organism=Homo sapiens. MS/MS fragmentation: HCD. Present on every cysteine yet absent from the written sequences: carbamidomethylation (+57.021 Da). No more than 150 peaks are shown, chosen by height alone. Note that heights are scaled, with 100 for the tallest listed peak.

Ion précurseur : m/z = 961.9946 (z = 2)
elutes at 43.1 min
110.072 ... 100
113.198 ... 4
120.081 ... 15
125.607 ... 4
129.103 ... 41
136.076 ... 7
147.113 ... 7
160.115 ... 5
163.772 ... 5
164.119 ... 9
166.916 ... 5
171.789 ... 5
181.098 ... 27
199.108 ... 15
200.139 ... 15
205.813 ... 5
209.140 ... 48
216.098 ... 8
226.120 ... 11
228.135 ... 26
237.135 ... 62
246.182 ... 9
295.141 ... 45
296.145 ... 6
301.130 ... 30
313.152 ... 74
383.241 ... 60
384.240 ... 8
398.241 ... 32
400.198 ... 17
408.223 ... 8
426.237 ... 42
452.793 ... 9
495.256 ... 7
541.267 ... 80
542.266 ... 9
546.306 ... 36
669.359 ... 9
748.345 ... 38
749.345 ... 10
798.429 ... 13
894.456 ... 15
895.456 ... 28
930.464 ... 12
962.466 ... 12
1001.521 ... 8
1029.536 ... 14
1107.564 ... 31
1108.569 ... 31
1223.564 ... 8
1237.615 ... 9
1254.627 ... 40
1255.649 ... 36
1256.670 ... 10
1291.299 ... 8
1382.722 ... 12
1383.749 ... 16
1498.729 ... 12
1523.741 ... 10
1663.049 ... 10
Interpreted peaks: 147.11 (y1 +K), 246.18 (y2 +V), 383.24 (y3 +H), 546.31 (y4 +Y), 894.46 (y7 +SNF), 1107.56 (y9 +NV), 1254.63 (y10 +F), 1382.72 (y11 +K), 199.11 (b2 +PT), 313.15 (b3 +N), 426.24 (b4 +L), 541.27 (b5 +D), 669.36 (b6 +K), 930.46 (b8 +FN), 1029.54 (b9 +V), 129.10 (y1-18), 1237.62 (y10-17), 181.10 (b2-18), 295.14 (b3-18), 408.22 (b4-18), 798.43 (b7-18), 1523.74 (b13-17), 398.24 (a4), 200.14 (int(NL-28)), 209.14 (int(HV-28)), 216.10 (int(TN)), 228.14 (int(NL)), 237.14 (int(HV)), 301.13 (int(YH)), 400.20 (int(YHV)), 110.07 (imm H), 120.08 (imm F), 136.08 (imm Y), 296.15 (b3-18+i), 542.27 (b5+i), 1108.57 (y9+i)
Ranked matches:
* PTNLDKFNVSNFYHVK, near certain, 99%
Modified residues: none
Molecular formula: C89H131N23O25
Monoisotopic mass: 1921.9686 Da
Intensity explained: 79%
Bond coverage: 12 of 15
From protein: RING-type E3 ubiquitin-protein ligase PPIL2 (PPIL2, Q13356)
Protein positions: 161-176
Residues whose order the peaks leave open: P1-T2, S10-F12